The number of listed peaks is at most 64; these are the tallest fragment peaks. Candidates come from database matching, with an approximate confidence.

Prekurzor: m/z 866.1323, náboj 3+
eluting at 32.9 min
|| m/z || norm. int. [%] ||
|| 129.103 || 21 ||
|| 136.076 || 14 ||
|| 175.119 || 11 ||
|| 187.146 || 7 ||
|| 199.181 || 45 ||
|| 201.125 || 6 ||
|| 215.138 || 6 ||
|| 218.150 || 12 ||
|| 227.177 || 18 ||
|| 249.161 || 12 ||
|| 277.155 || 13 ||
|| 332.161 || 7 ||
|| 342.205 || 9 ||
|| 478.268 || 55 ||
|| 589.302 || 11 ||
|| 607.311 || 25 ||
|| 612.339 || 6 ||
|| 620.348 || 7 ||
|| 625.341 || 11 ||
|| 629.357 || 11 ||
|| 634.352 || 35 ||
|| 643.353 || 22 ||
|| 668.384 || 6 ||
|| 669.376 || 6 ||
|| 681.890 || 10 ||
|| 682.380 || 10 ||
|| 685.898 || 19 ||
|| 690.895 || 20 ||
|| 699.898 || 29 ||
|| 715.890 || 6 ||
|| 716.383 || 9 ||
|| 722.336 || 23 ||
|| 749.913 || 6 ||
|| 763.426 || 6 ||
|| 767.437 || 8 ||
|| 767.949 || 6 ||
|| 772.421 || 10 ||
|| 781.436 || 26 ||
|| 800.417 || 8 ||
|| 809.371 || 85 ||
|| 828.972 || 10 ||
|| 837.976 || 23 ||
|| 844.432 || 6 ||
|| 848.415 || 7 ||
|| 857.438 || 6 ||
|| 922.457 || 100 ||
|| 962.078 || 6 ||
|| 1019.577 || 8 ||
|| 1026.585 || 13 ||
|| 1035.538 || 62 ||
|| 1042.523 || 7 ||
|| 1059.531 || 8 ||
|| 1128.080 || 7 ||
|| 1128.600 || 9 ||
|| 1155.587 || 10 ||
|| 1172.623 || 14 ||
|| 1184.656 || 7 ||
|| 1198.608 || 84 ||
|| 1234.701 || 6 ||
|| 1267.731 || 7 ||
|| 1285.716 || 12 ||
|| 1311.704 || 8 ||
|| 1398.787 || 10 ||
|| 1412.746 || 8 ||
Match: LLDKKGQ(+0.98)ELGTTIYLISDEPYAK (good, 95%)
Chemical formula: C118H190N26O39; Calculated monoisotopic mass: 2595.3684 Da; Protein match: Pyridoxal phosphate-dependent aminotransferase (GFC01_11830, A0A6N7IS50); Protein positions: 196-218; Measured neutral mass: 2595.375 Da; Stretches of unproven order: K4-L9, G10-T11, P20-Y21, A22-K23
Assigned peaks:
y1-18	129.103
imm. Y	136.076
internal TI-28	187.146
a2	199.181
y2-17	201.125
internal TI	215.138
y2	218.150
b2	227.177
internal IY-28	249.161
internal IY	277.155
internal PYA	332.161
b3	342.205
y4	478.268
y5-18	589.302
y5	607.311
b12-18^2+	634.352
b12^2+	643.353
b13-18^2+	690.895
b13^2+	699.898
y6	722.336
b7-17	767.437
b14-18^2+	772.421
b14^2+	781.436
y7	809.371
b15-18^2+	828.972
b15^2+	837.976
y8	922.457
b9	1026.585
y9	1035.538
b11	1184.656
y10	1198.608
b12	1285.716
y11	1311.704
b13	1398.787
y12	1412.746

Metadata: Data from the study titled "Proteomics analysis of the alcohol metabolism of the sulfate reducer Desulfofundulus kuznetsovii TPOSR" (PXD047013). Source organism: Desulfofundulus sp. TPOSR. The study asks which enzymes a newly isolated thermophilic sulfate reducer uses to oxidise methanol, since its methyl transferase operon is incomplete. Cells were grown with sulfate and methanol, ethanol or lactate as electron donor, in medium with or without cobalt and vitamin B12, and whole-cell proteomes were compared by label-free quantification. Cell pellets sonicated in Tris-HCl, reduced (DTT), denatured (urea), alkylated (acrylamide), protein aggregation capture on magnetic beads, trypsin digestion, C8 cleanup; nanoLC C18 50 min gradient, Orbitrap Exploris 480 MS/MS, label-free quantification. Conditions of this sample: strain: TPOSR (DSM 110707); genome: GCF_011393055.1; material: cells; treatment: lactate (20 mM) as electron donor; time: mid-exponential phase. Proteins were subjected to digestion with trypsin. Which instrument and fragmentation? Orbitrap Exploris 480 and HCD.